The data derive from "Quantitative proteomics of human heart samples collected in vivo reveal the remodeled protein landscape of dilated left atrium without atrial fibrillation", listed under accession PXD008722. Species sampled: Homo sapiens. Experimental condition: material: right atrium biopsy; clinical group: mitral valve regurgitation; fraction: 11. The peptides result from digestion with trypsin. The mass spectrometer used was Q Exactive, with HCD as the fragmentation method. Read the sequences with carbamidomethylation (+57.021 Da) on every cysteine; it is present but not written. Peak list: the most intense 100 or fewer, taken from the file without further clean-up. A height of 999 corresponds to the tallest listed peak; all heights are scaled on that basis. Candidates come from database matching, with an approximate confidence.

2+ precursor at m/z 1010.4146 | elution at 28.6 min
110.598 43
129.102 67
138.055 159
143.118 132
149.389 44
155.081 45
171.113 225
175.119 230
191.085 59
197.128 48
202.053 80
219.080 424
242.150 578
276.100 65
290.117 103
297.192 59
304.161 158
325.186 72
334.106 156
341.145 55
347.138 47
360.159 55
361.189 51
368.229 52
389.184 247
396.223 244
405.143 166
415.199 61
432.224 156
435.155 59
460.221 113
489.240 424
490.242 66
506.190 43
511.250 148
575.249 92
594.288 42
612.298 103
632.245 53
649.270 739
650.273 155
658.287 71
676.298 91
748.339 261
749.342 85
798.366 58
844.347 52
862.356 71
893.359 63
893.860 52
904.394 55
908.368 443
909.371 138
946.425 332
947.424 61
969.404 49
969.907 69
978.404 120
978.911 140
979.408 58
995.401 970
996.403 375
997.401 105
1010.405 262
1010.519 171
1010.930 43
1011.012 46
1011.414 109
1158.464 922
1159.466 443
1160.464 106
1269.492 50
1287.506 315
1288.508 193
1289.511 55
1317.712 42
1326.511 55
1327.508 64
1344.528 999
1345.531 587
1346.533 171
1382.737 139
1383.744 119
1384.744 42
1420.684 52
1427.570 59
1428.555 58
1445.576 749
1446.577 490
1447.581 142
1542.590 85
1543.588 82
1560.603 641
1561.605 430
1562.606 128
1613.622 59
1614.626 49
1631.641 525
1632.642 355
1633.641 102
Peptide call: GLAM[+15.9949]ADTGEYSCVCGQER (0.99)
Modifications: oxidation on M4; Molecular formula: C79H126N24O32S3; Theoretical neutral mass: 2018.8132 Da; Error: +0.7 ppm; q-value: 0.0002; Protein's organism: Homo sapiens; Neutral mass: 2018.815 Da
Matched peaks:
| m/z | ion |
|---|---|
| 143.118 | a2 |
| 171.113 | b2 |
| 175.119 | y1 |
| 191.085 | int AM[+15.9949]-CO |
| 219.080 | int AM[+15.9949] |
| 242.150 | b3 |
| 290.117 | int AM[+15.9949]A |
| 304.161 | y2 |
| 325.186 | b4-CH4SO |
| 334.106 | int M[+15.9949]AD |
| 347.138 | int SCV |
| 361.189 | a4 |
| 389.184 | b4 |
| 396.223 | b5-CH4SO |
| 405.143 | int AM[+15.9949]AD |
| 432.224 | y3 |
| 435.155 | int M[+15.9949]ADT |
| 460.221 | b5 |
| 489.240 | y4 |
| 490.242 | y4 13C |
| 511.250 | b6-CH4SO |
| 575.249 | b6 |
| 612.298 | b7-CH4SO |
| 632.245 | y5-NH3 |
| 649.270 | y5 |
| 650.273 | y5 13C |
| 658.287 | b7-H2O |
| 676.298 | b7 |
| 748.339 | y6 |
| 749.342 | y6 13C |
| 798.366 | b9-CH4SO |
| 844.347 | b9-H2O |
| 862.356 | b9 |
| 908.368 | y7 |
| 909.371 | y7 13C |
| 995.401 | y8 |
| 996.403 | y8 13C |
| 997.401 | y8 13C2 |
| 1010.405 | prec²⁺ |
| 1158.464 | y9 |
| 1159.466 | y9 13C |
| 1160.464 | y9 13C2 |
| 1269.492 | y10-H2O |
| 1287.506 | y10 |
| 1288.508 | y10 13C |
| 1289.511 | y10 13C2 |
| 1326.511 | y11-H2O |
| 1327.508 | y11-NH3 |
| 1344.528 | y11 |
| 1345.531 | y11 13C |
| 1346.533 | y11 13C2 |
| 1427.570 | y12-H2O |
| 1428.555 | y12-NH3 |
| 1445.576 | y12 |
| 1446.577 | y12 13C |
| 1447.581 | y12 13C2 |
| 1542.590 | y13-H2O |
| 1543.588 | y13-H2O 13C |
| 1560.603 | y13 |
| 1561.605 | y13 13C |
| 1562.606 | y13 13C2 |
| 1613.622 | y14-H2O |
| 1614.626 | y14-H2O 13C |
| 1631.641 | y14 |
| 1632.642 | y14 13C |
| 1633.641 | y14 13C2 |